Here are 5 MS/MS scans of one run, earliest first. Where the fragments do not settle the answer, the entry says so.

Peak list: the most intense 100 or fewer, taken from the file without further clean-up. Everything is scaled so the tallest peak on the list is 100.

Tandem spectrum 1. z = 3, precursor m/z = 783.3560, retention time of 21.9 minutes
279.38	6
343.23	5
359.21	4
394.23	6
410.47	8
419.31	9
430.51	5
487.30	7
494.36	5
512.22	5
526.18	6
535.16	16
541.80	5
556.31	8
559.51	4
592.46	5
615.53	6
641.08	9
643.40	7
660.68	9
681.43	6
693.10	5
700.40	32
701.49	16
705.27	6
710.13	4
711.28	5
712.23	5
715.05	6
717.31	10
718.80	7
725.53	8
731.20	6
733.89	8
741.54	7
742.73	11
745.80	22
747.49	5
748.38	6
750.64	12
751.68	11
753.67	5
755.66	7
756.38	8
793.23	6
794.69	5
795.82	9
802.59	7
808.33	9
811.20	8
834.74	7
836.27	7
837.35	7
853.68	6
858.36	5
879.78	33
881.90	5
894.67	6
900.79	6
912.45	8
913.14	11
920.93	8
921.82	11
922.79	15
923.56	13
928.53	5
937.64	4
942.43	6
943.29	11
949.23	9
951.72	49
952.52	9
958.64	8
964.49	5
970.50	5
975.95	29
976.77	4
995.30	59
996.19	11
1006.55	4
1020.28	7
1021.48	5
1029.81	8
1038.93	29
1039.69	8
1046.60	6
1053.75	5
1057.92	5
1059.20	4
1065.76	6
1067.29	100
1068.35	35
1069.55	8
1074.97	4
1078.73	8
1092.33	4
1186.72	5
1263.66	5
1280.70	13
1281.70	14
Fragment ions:
359.21  y3 +RPS
643.40  y6 +GNI
700.40  y7 +G
592.46  y12++
879.78  y17++
922.79  y18++ +S
951.72  y19++ +G
1038.93  y21++ +SS
1067.29  y22++ +G
912.45  b10
756.38  b16++
881.90  b19++ +HGG
419.31  y8++ or a5
535.16  b11++ or y11++
641.08  y13++ or b13++
995.30  y20++ or b21++
1280.70  y13 or b13
701.49  y7 iso1
Candidate sequences:
- NTGSSGSSSFRPDSSGHGGNIRPS	0.99
Molecular formula: C93H146N34O38

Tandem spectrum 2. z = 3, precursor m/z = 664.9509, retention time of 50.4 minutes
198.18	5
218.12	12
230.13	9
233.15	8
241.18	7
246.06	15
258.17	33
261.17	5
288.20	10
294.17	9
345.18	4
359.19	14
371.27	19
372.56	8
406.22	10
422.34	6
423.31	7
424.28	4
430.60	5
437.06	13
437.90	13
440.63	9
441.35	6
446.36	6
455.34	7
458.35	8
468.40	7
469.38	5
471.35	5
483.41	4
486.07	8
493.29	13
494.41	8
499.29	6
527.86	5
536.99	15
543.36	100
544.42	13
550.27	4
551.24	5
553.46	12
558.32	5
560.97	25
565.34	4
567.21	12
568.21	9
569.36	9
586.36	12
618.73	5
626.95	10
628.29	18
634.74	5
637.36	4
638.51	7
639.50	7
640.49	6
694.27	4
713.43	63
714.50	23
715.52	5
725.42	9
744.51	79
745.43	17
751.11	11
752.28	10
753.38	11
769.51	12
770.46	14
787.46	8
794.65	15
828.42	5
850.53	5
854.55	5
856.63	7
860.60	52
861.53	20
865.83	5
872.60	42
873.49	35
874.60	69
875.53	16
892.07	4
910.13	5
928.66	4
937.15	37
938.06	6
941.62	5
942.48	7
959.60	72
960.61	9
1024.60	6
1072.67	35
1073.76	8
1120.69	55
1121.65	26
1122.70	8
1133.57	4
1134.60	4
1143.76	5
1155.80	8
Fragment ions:
294.17  y2 +FK
422.34  y4 +GA
713.43  y7 +GYA
860.60  y8 +F
1120.69  y10 +PY
560.97  y10++
794.65  y14++
874.60  y15++ +C[Carbamidomethyl]
910.13  y16++ +A
246.06  b2 +C[Propionamide]A
406.22  b3 +C[Carbamidomethyl]
744.51  b6 +SNH
1133.57  b9 +EPY
567.21  b9++
850.53  b15++
638.51  y6-H2O
218.12  a2
493.29  b4 or y5
751.11  b12++ or y13++
714.50  y7 iso1
745.43  b6 iso1
861.53  y8 iso1
1121.65  y10 iso1
Candidate sequences:
- C[Propionamide]AC[Carbamidomethyl]SNHEPYFGYAGAFK	0.90
Molecular formula: C89H121N23O26S2

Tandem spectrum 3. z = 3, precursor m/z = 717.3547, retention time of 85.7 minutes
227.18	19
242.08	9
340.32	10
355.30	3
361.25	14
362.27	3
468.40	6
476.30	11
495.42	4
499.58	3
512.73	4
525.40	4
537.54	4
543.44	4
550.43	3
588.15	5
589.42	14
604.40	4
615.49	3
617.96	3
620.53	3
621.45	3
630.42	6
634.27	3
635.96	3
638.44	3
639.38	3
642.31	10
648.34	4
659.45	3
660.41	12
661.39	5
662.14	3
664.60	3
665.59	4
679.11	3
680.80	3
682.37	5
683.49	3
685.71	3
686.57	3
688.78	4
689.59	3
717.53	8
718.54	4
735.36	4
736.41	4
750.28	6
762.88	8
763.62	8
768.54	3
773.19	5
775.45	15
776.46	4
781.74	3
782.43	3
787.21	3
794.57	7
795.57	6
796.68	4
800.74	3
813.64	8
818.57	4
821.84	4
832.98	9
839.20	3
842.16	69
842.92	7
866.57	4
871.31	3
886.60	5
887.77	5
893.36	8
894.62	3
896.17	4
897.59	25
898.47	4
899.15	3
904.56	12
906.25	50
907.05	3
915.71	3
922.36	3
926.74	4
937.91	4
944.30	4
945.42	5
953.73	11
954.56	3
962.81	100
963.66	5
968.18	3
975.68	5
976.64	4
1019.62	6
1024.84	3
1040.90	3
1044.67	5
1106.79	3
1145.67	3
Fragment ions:
361.25  y3 +GER
476.30  y4 +D
589.42  y5 +I
660.41  y6 +A
775.45  y7 +D
904.56  y8 +E
762.88  y14++
842.16  y16++ +GT
906.25  y17++ +Q
962.81  y18++ +L
227.18  b2 +IL
340.32  b3 +L
468.40  b4 +Q
525.40  b5 +G
1044.67  b10
642.31  y6-H2O
832.98  y16-H2O++
953.73  y18-H2O++
362.27  y3 iso1
661.39  y6 iso1
776.46  y7 iso1
Candidate sequences:
- ILLQGTPVAEMAEDAIDGER with a sodium ion in place of a proton (+21.982 Da) (unlocalised)	0.90

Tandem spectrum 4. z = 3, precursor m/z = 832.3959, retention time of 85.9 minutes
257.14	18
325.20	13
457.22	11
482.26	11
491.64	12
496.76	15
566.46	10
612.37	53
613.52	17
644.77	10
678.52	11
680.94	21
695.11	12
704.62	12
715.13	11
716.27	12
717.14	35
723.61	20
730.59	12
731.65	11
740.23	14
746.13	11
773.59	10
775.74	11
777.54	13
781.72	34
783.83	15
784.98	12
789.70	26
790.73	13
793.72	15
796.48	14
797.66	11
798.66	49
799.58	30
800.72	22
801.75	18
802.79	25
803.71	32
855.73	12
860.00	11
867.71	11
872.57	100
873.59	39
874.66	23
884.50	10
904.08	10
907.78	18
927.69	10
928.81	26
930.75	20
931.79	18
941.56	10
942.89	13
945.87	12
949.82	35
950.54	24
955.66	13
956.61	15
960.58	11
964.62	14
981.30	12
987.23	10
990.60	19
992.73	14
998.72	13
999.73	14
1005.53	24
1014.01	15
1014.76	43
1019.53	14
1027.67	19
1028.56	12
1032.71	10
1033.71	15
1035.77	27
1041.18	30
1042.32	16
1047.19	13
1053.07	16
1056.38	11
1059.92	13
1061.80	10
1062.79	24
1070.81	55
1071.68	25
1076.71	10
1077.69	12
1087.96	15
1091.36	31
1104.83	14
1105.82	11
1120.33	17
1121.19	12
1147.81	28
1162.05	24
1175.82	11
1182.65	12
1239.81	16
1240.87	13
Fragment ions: none made
Candidate sequences: no reliable match

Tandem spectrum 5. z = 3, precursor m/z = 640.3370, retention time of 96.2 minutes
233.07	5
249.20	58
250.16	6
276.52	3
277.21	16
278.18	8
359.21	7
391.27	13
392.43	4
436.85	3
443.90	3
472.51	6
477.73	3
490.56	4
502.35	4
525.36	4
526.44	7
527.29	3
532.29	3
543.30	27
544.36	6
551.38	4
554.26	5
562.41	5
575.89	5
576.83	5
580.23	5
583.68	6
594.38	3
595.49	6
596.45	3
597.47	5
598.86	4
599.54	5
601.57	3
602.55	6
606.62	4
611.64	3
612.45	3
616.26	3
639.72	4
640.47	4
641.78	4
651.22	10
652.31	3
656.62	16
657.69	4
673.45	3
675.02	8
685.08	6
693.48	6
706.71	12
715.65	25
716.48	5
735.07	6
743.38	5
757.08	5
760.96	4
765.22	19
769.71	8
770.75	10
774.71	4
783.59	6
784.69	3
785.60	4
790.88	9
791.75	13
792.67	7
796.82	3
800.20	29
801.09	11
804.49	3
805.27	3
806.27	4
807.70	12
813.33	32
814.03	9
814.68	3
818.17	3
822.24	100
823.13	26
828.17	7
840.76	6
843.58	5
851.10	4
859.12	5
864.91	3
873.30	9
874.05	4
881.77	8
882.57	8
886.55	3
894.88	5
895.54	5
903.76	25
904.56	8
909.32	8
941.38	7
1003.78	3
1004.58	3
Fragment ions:
359.21  y3 +LAR
543.30  y5 +AL
656.62  y6 +L
769.71  y7 +L
840.76  y8 +A
1003.78  y9 +Y
765.22  y14++
822.24  y15++ +N
903.76  y16++ +Y
277.21  b2 +LY
391.27  b3 +N
873.30  b16++
249.20  a2
715.65  y13++ or b13-H2O++
813.33  y15-H2O++ or y15-NH3++
392.43  b3 iso1
544.36  y5 iso1
657.69  y6 iso1
Candidate sequences:
- LYNVEATSYALLALLAR with a calcium ion in place of two protons (+37.947 Da) (unlocalised)	0.90

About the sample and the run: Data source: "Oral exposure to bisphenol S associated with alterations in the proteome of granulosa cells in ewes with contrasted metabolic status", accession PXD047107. Material from Ovis aries was analysed. Recorded for this sample: strain: Ile-de-France; material: granulosa cells from preovulatory follicles; fraction: gel band 1. Digest: trypsin. Instrument for these spectra: LTQ Orbitrap Velos. Expect fragment mass errors of up to 0.5 m/z.